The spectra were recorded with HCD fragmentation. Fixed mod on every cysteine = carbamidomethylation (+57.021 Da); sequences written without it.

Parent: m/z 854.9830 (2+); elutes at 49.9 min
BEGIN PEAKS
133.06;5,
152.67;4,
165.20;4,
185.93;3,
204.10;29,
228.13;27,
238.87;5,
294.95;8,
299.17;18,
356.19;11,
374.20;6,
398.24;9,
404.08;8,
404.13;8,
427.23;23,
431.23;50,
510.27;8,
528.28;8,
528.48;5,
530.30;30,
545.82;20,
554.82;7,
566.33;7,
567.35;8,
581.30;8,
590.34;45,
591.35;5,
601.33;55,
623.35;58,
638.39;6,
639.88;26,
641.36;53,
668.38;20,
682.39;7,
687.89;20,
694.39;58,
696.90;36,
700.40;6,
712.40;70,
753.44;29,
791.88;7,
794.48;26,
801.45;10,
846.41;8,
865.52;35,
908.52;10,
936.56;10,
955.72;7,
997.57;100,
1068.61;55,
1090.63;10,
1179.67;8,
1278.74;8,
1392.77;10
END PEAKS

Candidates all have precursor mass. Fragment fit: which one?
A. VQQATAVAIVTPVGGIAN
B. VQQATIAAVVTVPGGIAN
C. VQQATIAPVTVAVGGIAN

Answer: C
Matches (b and y ions) = 12 for A, 14 for B and 20 for C.

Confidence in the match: high
Peak identities: y1 at 133.06 | y2 at 204.10 | b2 at 228.13 | y3-H2O at 299.17 | b3 at 356.19 | y4 at 374.20 | b4 at 427.23 | y5 at 431.23 | b5-H2O at 510.27 | b5 at 528.28 | y6 at 530.30 | internal PVTVAV at 567.35 | y7 at 601.33 | b6-H2O at 623.35 | b6 at 641.36 | b7-H2O at 694.39 | y8 at 700.40 | b7 at 712.40 | y9 at 801.45 | b9 at 908.52 | y11 at 997.57 | y12 at 1068.61 | b11-H2O at 1090.63 | b12 at 1179.67 | b13 at 1278.74 | b15 at 1392.77